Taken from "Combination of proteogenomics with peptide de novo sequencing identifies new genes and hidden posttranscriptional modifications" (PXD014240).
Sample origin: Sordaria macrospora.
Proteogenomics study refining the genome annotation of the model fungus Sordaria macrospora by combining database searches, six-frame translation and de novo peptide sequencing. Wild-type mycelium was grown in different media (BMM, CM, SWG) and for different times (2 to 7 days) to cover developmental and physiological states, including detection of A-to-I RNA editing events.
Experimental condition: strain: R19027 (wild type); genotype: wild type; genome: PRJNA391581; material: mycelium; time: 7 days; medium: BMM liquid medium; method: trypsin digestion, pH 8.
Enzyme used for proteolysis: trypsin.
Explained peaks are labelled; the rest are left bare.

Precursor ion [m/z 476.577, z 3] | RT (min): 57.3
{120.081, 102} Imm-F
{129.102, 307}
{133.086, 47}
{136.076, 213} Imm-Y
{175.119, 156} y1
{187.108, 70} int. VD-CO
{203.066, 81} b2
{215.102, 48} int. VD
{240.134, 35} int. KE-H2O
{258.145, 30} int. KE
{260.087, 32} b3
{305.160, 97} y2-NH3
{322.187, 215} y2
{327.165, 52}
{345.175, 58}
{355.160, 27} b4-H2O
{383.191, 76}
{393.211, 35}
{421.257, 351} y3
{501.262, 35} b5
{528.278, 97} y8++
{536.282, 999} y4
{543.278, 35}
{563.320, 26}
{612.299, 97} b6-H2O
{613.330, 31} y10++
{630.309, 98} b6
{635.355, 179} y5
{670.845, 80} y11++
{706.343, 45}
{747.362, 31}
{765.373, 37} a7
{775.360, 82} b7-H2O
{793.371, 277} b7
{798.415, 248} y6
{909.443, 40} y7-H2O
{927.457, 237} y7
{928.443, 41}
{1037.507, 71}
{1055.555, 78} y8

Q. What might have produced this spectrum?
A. SN(+0.98)GIKEYVDVFR 0.99